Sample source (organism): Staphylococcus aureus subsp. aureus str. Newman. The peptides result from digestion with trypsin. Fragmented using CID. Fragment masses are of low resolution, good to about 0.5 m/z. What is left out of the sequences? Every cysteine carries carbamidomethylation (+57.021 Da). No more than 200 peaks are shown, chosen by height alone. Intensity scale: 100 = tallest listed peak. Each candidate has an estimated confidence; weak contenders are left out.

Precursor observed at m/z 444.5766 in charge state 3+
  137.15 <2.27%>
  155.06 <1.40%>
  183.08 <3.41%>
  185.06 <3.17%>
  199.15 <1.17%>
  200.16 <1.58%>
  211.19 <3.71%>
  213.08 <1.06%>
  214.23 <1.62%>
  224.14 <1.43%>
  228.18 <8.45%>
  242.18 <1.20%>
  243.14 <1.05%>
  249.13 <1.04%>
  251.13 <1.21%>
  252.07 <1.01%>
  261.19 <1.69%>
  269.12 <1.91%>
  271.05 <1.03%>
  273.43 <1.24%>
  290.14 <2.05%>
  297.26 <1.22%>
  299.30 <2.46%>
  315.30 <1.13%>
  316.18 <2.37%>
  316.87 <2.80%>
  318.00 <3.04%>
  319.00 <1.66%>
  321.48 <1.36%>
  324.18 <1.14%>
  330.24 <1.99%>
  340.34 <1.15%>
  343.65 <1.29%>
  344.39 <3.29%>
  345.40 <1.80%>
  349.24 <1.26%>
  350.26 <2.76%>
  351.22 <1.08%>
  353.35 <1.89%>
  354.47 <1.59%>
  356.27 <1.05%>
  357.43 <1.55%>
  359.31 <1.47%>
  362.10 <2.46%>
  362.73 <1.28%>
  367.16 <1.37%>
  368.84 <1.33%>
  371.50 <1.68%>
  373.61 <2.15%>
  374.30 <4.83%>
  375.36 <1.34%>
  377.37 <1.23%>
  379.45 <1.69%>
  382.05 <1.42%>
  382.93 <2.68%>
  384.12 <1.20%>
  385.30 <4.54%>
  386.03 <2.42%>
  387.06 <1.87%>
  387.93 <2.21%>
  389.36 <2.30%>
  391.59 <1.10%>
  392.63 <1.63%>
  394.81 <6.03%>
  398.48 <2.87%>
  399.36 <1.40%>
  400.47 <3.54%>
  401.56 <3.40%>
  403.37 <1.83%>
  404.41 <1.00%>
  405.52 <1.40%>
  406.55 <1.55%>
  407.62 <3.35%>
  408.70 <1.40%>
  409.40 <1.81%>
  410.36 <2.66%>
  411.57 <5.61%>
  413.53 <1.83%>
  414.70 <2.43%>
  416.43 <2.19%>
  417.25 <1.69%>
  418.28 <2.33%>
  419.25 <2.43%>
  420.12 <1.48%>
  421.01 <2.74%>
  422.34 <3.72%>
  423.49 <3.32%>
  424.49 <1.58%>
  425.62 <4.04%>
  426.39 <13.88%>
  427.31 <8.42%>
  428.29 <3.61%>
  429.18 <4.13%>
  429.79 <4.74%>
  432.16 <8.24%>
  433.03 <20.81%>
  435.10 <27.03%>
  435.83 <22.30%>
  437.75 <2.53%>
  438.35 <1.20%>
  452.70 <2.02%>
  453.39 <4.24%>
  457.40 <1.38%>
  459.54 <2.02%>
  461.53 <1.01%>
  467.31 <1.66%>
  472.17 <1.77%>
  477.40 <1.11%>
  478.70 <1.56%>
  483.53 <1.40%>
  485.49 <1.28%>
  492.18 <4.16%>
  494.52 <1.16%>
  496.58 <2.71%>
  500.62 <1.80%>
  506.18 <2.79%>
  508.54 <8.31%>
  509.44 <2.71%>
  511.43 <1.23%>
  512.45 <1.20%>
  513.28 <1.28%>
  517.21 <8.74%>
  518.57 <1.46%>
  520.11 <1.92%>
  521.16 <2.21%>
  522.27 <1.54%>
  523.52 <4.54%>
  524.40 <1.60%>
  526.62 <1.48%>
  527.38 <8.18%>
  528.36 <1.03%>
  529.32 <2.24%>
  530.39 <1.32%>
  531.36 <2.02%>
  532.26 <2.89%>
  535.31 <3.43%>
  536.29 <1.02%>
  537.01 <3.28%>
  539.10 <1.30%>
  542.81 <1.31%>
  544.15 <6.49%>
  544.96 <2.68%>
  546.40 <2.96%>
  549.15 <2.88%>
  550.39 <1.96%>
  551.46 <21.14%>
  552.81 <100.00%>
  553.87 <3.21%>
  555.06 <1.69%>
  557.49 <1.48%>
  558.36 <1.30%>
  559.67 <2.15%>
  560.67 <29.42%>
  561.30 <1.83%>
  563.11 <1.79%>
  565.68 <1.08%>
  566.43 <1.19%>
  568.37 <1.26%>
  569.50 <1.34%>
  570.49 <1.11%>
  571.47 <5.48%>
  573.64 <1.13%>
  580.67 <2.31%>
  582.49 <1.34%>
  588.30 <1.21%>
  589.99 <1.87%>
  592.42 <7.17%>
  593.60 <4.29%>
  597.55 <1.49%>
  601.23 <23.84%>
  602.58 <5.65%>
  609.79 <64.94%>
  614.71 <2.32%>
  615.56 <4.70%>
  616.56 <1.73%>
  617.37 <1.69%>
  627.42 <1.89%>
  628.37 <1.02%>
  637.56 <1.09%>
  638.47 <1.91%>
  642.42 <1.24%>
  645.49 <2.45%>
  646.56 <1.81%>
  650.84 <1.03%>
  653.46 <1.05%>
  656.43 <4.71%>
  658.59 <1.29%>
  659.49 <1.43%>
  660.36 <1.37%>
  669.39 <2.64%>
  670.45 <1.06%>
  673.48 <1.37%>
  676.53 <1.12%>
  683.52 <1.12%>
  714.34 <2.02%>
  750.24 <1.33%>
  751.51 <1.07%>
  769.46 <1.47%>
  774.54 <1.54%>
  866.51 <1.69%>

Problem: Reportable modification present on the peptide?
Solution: Yes, report a heavy SILAC label on K5 and a heavy SILAC label on K11.

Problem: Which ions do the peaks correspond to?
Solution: 228.18 [b2] | 299.30 [b3] | 508.54 [y8-H2O^2+] | 517.21 [y8^2+] | 527.38 [y4] | 528.36 [y4 M+1] | 552.81 [y9^2+] | 601.23 [y10-H2O^2+ or y10-NH3^2+] | 609.79 [y10^2+] | 656.43 [y5]

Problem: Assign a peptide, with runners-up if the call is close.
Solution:
1. LNAQK[Label:13C(6)15N(2)]LEEENK[Label:13C(6)15N(2)]: 0.99

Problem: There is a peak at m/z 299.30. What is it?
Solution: m/z 299.30: b3, the first 3 residues (LNA), charge 1+.

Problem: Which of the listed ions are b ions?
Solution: b2 and b3.

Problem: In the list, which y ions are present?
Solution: y4, y5, y8, y9 and y10.

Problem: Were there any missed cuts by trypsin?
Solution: Zero missed sites.